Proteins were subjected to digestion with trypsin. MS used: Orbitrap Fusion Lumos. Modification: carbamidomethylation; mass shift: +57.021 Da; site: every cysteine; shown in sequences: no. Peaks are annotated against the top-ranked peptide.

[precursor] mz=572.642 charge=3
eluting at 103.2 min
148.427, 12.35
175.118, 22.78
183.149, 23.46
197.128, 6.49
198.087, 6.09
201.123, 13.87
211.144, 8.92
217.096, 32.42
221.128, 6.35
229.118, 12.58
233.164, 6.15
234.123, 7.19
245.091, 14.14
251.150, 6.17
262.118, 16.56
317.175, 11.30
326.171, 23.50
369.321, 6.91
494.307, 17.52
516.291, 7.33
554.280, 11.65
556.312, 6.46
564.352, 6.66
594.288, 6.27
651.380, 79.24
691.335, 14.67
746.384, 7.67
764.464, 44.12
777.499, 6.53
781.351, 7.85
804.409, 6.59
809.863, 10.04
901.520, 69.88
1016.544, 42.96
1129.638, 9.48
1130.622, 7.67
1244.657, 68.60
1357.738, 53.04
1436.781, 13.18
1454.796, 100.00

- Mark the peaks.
  y(1) (175.118) | int PL-CO (183.149) | int IS (201.123) | int PL (211.144) | int LD (229.118) | a(2) (234.123) | b(2)-NH3 (245.091) | int HI (251.150) | b(2) (262.118) | int PLD (326.171) | int PLDLN(+0.98) (554.280) | y(9)-H2O²⁺ (556.312) | y(4) (564.352) | y(5) (651.380) | int PLDLN(+0.98)H (691.335) | y(6) (764.464) | y(7) (901.520) | y(8) (1016.544) | y(9) (1129.638) | y(10) (1244.657) | y(11) (1357.738) | y(12)-H2O (1436.781) | y(12) (1454.796)

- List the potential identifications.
  FNPLDLN(+0.98)HISLYIR (confident, 99%)

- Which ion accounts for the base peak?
  The signal at m/z 1454.796 is annotated y(12): the last 12 residues (PLDLNHISLYIR), charge 1+.

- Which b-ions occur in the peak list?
  b2.